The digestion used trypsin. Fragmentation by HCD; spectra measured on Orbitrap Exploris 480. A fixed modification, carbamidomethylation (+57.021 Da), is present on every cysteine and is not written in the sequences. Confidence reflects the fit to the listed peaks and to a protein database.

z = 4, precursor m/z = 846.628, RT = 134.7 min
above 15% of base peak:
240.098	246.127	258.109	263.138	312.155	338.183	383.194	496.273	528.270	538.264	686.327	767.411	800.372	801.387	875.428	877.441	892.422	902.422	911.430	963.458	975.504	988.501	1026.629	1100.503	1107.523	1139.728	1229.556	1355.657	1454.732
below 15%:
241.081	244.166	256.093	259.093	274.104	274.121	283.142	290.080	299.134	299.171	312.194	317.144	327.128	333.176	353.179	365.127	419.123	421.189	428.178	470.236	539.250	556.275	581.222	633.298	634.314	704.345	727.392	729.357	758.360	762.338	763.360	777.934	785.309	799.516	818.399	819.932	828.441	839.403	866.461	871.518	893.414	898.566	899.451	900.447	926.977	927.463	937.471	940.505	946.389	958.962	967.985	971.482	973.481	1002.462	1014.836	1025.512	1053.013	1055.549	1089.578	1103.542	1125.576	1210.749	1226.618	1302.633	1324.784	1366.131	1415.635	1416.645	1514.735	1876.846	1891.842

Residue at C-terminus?
Lysine [K].

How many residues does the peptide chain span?
A total of 28 residues.

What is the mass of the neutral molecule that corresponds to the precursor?
(m/z − 1.00728) × 4 = 3382.483 Da.

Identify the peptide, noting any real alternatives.
1. CIFCGFCEEACPVDAIVETHILEYHGEK [very strong]

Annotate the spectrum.
246.127 a2 | 274.121 b2 | 333.176 y3 | 421.189 b3 | 470.236 y4 | 581.222 b4 | 633.298 y5 | 762.338 y6 | 785.309 b6 | 819.932 y14(2+) | 875.428 y7 | 877.441 y15(2+) | 926.977 y16(2+) | 971.482 y8-17 | 975.504 y17(2+) | 988.501 y8 | 1125.576 y9 | 1226.618 y10 | 1355.657 y11 | 1454.732 y12

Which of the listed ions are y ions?
y3, y4, y5, y6, y7, y8, y9, y10, y11, y12, y14, y15, y16 and y17.

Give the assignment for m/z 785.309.
The peak at m/z 785.309 is b6: the first 6 residues (CIFCGF), charge 1+.

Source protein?
NADH-quinone oxidoreductase subunit I (nuoI, Q1LPV5), residues 103 to 130.